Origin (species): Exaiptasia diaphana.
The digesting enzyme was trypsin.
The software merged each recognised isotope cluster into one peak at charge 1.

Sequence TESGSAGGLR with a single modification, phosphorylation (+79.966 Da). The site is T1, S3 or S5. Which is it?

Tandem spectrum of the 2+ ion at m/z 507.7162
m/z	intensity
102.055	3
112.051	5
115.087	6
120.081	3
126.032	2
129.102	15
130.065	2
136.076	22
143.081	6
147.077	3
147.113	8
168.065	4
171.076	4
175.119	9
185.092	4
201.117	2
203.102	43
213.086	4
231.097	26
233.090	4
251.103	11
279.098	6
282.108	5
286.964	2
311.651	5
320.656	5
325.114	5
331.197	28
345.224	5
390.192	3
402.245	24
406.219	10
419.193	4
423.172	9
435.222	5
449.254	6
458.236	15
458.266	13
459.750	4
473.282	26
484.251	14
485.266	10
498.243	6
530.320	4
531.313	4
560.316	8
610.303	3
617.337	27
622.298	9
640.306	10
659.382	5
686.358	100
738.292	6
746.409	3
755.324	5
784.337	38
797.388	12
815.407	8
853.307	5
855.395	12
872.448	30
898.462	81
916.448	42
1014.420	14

Putting the modification on S3 matches b2 at 231.097 and y8 at 784.337; putting it on T1 does not. Ion evidence (y6 at 560.316 and y7 at 617.337) fits S3, not S5. So it is S3: TES[+79.9663]GSAGGLR.

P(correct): 99%
Matched peaks:
E immonium 102.06
y1 175.12
a2 203.10
b2-H2O 213.09
b2 231.10
y3 345.22
y4 402.25
y5 473.28
y6 560.32
y7 617.34
y8-H3PO4 686.36
y8 784.34
y9-H3PO4 815.41
parent 1014.42